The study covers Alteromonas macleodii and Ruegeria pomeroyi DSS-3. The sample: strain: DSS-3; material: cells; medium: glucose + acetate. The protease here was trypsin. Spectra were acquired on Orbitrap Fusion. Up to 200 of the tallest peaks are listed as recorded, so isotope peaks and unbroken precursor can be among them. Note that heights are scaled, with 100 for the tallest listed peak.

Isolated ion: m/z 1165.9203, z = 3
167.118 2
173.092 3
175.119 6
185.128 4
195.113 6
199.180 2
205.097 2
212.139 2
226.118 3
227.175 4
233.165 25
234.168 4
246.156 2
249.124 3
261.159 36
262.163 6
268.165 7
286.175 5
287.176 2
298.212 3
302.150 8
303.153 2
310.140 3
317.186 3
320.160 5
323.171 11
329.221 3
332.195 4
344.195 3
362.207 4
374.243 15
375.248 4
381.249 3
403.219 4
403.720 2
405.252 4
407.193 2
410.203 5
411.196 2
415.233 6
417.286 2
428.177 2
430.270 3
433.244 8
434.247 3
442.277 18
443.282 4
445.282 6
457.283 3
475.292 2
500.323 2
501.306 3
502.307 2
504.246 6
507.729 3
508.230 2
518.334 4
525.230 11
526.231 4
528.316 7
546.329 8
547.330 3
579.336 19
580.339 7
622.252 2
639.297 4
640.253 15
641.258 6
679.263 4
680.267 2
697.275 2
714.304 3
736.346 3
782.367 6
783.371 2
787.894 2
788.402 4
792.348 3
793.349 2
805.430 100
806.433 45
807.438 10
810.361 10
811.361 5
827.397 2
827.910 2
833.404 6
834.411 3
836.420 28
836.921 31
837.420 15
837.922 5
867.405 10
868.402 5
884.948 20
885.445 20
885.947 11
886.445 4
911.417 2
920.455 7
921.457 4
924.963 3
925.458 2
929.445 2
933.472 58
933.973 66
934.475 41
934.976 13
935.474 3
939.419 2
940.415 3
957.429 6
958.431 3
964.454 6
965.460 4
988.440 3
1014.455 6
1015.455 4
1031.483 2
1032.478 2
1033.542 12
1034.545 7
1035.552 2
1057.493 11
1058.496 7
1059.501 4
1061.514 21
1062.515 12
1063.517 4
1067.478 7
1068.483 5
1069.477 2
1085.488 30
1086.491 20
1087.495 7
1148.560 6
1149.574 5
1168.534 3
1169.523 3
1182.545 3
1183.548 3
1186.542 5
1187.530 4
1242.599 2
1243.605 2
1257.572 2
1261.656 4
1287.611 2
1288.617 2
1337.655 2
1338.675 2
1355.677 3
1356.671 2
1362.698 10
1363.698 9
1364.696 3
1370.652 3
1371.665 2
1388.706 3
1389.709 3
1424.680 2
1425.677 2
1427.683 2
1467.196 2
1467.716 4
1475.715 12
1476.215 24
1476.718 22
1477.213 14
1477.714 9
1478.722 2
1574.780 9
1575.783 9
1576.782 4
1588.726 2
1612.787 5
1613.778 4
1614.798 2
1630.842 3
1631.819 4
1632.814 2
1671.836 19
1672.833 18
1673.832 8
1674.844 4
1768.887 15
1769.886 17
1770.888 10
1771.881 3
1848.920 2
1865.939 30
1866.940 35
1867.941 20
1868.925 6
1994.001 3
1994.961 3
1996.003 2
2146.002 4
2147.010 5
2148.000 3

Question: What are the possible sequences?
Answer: FLLATPPQSDDGLFGAPPPPDTLDIDPEHPVAR (very strong)

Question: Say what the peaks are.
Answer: 805.430 (y7+) | 933.973 (y17++ M+1) | 933.472 (y17++) | 806.433 (y7+ M+1) | 934.475 (y17++ M+2) | 261.159 (b2+) | 1866.940 (y17+ M+1) | 836.921 (y15++ M+1) | 1865.939 (y17+) | 836.420 (y15++) | 233.165 (a2+) | 1476.215 (y28++ M+1) | 1476.718 (y28++ M+2) | 885.445 (y16++ M+1) | 1867.941 (y17+ M+2) | 884.948 (y16++) | 1671.836 (y15+) | 579.336 (y5+) | 442.277 (y4+) | 1672.833 (y15+ M+1) | 1769.886 (y16+ M+1) | 1768.887 (y16+) | 374.243 (b3+) | 640.253 (int PPQSDD) | 837.420 (y15++ M+2) | 1477.213 (y28++ M+3) | 934.976 (y17++ M+3) | 1033.542 (y9+) | 1475.715 (y28++) | 323.171 (int PPQ) | 525.230 (int PPQSD) | 885.947 (y16++ M+2) | 807.438 (y7+ M+2) | 1362.698 (y12+) | 1770.888 (y16+ M+2) | 1574.780 (y14+) | 1575.783 (y14+ M+1) | 1363.698 (y12+ M+1) | 1673.832 (y15+ M+2) | 546.329 (b5+) | 268.165 (int PVA) | 920.455 (y8+) | 580.339 (y5+ M+1) | 1034.545 (y9+ M+1) | 528.316 (b5-H2O+) | 262.163 (b2+ M+1) | 641.258 (int PPQSDD M+1) | 504.246 (int PPPPD) | 1148.560 (y10+) | 175.119 (y1+) | 195.113 (int PP) | 445.282 (b4+) | 286.175 (int LAT) | 410.203 (int PPQS) | 1612.787 (b16-H2O+) | 837.922 (y15++ M+3) | 227.175 (int LL) | 375.248 (b3+ M+1) | 921.457 (y8+ M+1) | 403.219 (y7++) | 639.297 (int PPDTLD) | 518.334 (a5+) | 1261.656 (y11+) | 788.402 (y7-NH3+) | 234.168 (a2+ M+1) | 1613.778 (b16-H2O+ M+1) | 1674.844 (y15+ M+3) | 886.445 (y16++ M+3) | 526.231 (int PPQSD M+1) | 1576.782 (y14+ M+2) | 443.282 (y4+ M+1) | 185.128 (int LA) | 1364.696 (y12+ M+2) | 1771.881 (y16+ M+3) | 310.140 (int PPD) | 1355.677 (b13+) | 298.212 (int LLA) | 173.092 (int AT) | 1994.001 (y19+) | 547.330 (b5+ M+1) | 924.963 (y17-NH3++) | 226.118 (int PQ) | 199.180 (int LL-CO) | 407.193 (int PPPD) | 827.910 (y15-NH3++) | 428.177 (int PQSD) | 787.894 (y14++) | 417.286 (a4+) | 1243.605 (b12+ M+1) | 1242.599 (b12+) | 246.156 (y2+) | 167.118 (int PP-CO) | 925.458 (y17-NH3++ M+1) | 205.097 (int FG) | 1848.920 (y17-NH3+) | 287.176 (int LAT M+1) | 1356.671 (b13+ M+1) | 403.720 (y7++ M+1) | 1035.552 (y9+ M+2) | 1467.196 (y28-NH3++)

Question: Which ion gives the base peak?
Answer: The peak at m/z 805.430 is the ion y7+, which here means the last 7 residues (PEHPVAR), charge 1+.

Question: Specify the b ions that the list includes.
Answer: b2, b3, b4, b5, b12 and b13.

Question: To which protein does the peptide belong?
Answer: DNA polymerase III, delta prime subunit, putative (SPO2741, Q5LPV8, Ruegeria pomeroyi), residues 66 to 98.

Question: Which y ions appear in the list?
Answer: y1, y2, y4, y5, y7, y8, y9, y10, y11, y12, y14, y15, y16, y17, y19 and y28.